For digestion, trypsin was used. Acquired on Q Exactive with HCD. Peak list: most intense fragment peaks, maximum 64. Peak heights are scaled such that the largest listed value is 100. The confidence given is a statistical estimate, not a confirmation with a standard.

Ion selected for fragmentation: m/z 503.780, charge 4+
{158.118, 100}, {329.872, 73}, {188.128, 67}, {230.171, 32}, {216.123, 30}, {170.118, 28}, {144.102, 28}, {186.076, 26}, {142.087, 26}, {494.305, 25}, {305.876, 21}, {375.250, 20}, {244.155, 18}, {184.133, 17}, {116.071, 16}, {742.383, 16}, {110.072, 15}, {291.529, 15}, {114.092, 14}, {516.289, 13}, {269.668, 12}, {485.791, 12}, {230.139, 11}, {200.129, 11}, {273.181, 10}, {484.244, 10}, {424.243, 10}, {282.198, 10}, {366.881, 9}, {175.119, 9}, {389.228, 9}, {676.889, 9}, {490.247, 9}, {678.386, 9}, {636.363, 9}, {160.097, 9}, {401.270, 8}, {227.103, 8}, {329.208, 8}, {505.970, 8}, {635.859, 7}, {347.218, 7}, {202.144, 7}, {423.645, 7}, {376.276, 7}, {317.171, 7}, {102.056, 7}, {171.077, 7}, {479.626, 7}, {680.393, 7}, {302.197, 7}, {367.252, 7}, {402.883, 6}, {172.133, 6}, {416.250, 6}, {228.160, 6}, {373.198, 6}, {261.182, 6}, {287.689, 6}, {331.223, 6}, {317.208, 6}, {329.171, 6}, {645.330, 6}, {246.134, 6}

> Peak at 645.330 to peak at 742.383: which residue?
The interval measures 97.053 and matches proline (P), residue mass 97.053.

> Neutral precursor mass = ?
The value is 2011.091 Da, the product of (m/z − 1.00728) and 4.

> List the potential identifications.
{"[+229.1629]-RK[+229.1629]EDPADPEVNQR": 0.95}

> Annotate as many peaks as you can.
102.056 = imm. E; 175.119 = y1+; 230.171 = whole tag; 291.529 = b3+++; 329.872 = b4+++; 424.243 = b7+++; 485.791 = b4-NH3++; 494.305 = b4++; 516.289 = y4+; 635.859 = b7++; 636.363 = b7++ isotope; 645.330 = y5+; 742.383 = y6+

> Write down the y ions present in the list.
y1, y4, y5 and y6.